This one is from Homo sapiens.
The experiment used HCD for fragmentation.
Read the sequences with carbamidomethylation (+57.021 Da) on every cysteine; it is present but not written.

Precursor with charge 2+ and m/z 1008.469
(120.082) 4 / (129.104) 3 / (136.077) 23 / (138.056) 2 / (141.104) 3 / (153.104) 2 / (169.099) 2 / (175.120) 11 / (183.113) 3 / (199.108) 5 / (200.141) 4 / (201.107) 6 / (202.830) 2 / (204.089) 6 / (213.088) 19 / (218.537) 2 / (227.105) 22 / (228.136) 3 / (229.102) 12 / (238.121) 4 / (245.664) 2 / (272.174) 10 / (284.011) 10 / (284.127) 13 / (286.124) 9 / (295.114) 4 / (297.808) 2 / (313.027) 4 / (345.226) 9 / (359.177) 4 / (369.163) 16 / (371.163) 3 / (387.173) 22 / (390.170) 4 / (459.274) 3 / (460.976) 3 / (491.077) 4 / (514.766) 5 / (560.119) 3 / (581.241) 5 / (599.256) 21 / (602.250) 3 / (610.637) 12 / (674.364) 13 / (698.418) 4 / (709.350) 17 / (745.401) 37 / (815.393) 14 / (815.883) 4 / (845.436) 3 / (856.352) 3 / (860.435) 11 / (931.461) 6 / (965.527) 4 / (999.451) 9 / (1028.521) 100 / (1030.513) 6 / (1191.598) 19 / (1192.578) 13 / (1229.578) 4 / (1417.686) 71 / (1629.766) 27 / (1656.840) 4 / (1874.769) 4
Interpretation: PMGTPDPEYPADASQNGIR 99%
Peaks accounted for: 1028.521 [y10]; 1417.686 [y13]; 745.401 [y7]; 1629.766 [y15]; 136.077 [imm Y]; 227.105 [int(PE)]; 387.173 [b4]; 599.256 [b6]; 1191.598 [y11]; 213.088 [int(PD)]; 709.350 [y13²⁺]; 369.163 [b4-H2O]; 815.393 [y15²⁺]; 284.127 [int(PAD)]; 674.364 [y6]; 229.102 [b2]; 860.435 [y8]; 175.120 [y1]; 999.451 [precursor-H2O²⁺]; 286.124 [b3]; 345.226 [y3]; 931.461 [y9]; 201.107 [a2]; 514.766 [y10²⁺]; 199.108 [int(TP)]; 581.241 [b6-H2O]; 390.170 [int(PEY)]; 359.177 [a4]; 371.163 [int(GTPD)]; 459.274 [y4]; 602.250 [int(PDPEY)]; 141.104 [int(PA-CO)]; 169.099 [int(PA)]